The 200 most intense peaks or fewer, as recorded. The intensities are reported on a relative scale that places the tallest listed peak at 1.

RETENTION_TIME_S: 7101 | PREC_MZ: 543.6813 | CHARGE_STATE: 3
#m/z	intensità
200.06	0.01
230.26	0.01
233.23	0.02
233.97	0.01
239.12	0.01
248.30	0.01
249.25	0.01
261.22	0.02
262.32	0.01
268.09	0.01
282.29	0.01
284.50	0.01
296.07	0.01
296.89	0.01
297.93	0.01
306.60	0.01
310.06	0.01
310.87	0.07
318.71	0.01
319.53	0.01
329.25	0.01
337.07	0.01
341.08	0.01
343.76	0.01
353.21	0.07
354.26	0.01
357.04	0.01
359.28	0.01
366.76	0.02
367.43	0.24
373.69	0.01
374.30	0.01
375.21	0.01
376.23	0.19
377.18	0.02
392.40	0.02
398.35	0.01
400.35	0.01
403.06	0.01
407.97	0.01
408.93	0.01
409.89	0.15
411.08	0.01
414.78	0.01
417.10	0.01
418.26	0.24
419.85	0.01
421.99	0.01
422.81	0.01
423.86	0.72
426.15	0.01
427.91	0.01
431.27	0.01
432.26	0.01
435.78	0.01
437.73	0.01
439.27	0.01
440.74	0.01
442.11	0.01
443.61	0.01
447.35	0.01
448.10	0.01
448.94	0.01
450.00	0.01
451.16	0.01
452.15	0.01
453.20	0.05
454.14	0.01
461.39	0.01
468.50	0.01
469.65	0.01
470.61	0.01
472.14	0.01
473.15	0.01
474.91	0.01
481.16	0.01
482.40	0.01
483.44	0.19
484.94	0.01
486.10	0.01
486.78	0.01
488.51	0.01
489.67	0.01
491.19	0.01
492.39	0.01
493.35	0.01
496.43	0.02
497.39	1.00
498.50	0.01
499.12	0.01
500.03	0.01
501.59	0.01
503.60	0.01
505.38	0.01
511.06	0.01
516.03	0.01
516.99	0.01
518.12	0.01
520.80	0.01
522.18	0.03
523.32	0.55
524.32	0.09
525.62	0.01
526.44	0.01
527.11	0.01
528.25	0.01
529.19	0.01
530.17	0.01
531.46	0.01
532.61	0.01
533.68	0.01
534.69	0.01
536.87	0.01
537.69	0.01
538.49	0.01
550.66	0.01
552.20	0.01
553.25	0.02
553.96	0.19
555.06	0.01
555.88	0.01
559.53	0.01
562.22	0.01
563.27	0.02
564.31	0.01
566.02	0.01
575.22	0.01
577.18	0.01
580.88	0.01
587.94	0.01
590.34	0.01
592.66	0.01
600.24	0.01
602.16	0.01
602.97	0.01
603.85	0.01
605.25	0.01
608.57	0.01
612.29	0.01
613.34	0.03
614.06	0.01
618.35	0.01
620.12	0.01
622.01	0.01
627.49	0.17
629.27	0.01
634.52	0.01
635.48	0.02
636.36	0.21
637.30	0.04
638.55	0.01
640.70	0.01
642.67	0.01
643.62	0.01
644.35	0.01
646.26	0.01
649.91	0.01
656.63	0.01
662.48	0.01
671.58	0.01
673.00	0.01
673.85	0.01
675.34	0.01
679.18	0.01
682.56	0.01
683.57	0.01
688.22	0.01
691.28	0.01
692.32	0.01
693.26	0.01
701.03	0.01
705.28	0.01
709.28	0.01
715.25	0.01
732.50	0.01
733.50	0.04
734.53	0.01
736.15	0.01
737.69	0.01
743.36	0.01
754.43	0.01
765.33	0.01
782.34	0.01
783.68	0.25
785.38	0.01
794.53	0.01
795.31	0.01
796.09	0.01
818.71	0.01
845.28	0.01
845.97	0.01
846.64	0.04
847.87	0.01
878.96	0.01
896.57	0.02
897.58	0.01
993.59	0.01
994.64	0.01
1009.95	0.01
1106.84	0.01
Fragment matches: 376.23 y1 +K(tmt) | 523.32 y2 +F | 636.36 y3 +L | 783.68 y4 +F | 896.57 y5 +I | 563.27 b3 +(tmt)-PVH | 310.87 b4++ +G | 733.50 b5 +L | 367.43 b5++ | 846.64 b6 +I | 423.86 b6++ | 497.39 b7++ +F | 553.96 b8++ +L | 627.49 b9++ +F | 496.43 y6-H2O++ | 377.18 y1 13C | 524.32 y2 13C | 564.31 b3 13C | 637.30 y3 13C | 734.53 b5 13C | 897.58 y5 13C
Sequences that fit:
1. (tmt)-PVHGLIFLFK(tmt) [0.99]
Mods: a TMT 6/10/11-plex tag on the N-terminus and a TMT 6/10/11-plex tag on K10
Molecular formula: C76[13C]8H131N15[15N]2O15
Calculated monoisotopic mass: 1628.0220 Da
Precursor mass error: +0.1 ppm
Share of listed intensity explained: 74%
Backbone bonds with an ion: 7 of 9
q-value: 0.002
Organism: Homo sapiens
Neutral mass: 1628.022 Da
Residues the ladder does not order: P1-H3

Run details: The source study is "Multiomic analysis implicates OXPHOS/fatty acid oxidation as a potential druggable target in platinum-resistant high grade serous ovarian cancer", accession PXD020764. The sample was prepared from Homo sapiens. Recorded for this sample: material: cells; health: high grade serous ovarian cancer; extract: acetyl-lysine peptide enrichment (acetylome); multiplexed conditions: cell line pairs (platinum-sensitive and resistant), carboplatin 8 h, 24 h or vehicle, plus bridge channel. Digestion of the proteins employed trypsin. Instrument: Orbitrap Fusion (fragmentation by CID). Fragment m/z values are accurate only to about 0.5.